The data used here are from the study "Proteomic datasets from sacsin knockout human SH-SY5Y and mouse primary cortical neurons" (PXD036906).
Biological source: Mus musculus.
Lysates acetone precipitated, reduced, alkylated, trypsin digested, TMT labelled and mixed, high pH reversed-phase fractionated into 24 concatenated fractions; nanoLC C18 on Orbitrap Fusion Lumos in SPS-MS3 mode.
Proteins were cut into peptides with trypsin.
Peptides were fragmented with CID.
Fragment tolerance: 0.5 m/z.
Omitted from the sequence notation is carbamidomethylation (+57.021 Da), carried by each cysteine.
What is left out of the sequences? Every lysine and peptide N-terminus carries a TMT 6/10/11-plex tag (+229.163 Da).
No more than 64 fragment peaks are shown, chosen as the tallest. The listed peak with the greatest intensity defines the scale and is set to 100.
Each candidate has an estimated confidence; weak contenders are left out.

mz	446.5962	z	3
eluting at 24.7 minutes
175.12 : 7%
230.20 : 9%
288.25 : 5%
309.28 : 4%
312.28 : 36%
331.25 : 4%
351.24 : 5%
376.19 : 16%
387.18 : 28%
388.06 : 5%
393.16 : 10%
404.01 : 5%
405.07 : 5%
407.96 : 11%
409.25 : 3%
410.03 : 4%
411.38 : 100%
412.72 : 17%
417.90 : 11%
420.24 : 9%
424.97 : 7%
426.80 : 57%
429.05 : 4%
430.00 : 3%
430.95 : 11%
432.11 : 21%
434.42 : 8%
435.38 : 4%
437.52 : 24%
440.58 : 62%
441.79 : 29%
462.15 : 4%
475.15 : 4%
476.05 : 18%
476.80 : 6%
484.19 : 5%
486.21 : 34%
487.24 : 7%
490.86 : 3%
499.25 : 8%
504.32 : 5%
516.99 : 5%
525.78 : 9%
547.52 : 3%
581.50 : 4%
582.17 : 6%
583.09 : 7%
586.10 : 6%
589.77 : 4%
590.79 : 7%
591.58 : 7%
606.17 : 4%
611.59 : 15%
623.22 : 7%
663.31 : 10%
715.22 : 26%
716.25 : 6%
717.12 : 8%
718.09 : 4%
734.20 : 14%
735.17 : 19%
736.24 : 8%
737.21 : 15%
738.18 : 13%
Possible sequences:
* TPTGEHVVLR - 99%
Molecular formula: C56[13C]4H101N16[15N]O17 | Error: +0.1 ppm | Intensity explained: 40% | Bonds covered: 7 of 9 | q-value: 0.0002 | Source protein: FAD-dependent oxidoreductase domain-containing protein 1 (Foxred1, Q3TQB2) | Residues: 256-265 | Species: Mus musculus | Observed mass: 1336.767 Da | Order not shown by the fragments: P2-G4
Annotated peaks: 175.12 = y1, 288.25 = y2, 387.18 = y3, 486.21 = y4, 623.22 = y5, 312.28 = y5(2+), 504.32 = y9(2+), 331.25 = b1, 586.10 = b4, 715.22 = b5, 426.80 = b6(2+), 476.05 = b7(2+), 525.78 = b8(2+), 417.90 = b6-H2O(2+), 440.58 = parent-H2O(3+), 388.06 = y3 iso1, 487.24 = y4 iso1, 716.25 = b5 iso1